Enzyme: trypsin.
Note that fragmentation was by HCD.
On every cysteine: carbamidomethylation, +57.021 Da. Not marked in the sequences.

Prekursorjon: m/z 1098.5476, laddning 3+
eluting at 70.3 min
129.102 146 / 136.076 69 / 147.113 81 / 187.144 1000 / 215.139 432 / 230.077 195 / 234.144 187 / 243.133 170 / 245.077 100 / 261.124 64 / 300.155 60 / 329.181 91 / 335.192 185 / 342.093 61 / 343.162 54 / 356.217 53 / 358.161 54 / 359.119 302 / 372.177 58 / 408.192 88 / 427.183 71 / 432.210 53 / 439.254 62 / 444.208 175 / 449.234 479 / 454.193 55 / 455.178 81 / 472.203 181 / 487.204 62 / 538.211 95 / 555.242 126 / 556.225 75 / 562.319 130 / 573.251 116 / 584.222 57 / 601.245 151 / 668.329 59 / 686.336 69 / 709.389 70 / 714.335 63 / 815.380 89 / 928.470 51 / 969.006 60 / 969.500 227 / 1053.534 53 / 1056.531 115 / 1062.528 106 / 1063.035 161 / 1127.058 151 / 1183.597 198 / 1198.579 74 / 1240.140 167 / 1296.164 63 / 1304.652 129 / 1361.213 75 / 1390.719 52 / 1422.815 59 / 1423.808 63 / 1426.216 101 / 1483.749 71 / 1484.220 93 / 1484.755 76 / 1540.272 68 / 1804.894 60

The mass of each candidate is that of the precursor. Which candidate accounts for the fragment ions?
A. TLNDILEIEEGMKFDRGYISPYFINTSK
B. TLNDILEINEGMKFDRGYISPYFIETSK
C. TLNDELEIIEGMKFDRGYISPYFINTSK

Pick C, TLNDELEIIEGMKFDRGYISPYFINTSK. The matched b and y ions number 15 for A, 7 for B and 22 for C.

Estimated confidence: high
Peak identities: 147.113 is y(1), 234.144 is y(2), 335.192 is y(3), 449.234 is y(4), 562.319 is y(5), 709.389 is y(6), 969.500 is y(8), 1056.531 is y(9), 1062.528 is y(18)(2+), 1127.058 is y(19)(2+), 1183.597 is y(20)(2+), 1240.140 is y(21)(2+), 1304.652 is y(22)(2+), 1361.213 is y(23)(2+), 1540.272 is y(26)(2+), 215.139 is b(2), 329.181 is b(3), 444.208 is b(4), 573.251 is b(5), 686.336 is b(6), 815.380 is b(7), 928.470 is b(8), 129.102 is y(1)-H2O, 432.210 is y(4)-NH3, 1053.534 is y(18)-H2O(2+), 1296.164 is y(22)-NH3(2+), 427.183 is b(4)-NH3, 555.242 is b(5)-H2O, 556.225 is b(5)-NH3, 668.329 is b(6)-H2O, 187.144 is a(2), 230.077 is int. ND, 243.133 is int. EL, 245.077 is int. DE, 261.124 is int. PY, 300.155 is int. IEG, 343.162 is int. LND, 356.217 is int. LEI, 358.161 is int. DEL, 359.119 is int. NDE, 372.177 is int. ELE, 408.192 is int. PYF, 472.203 is int. LNDE, 487.204 is int. DELE, 136.076 is immonium Y, 1063.035 is y(18)(2+) iso1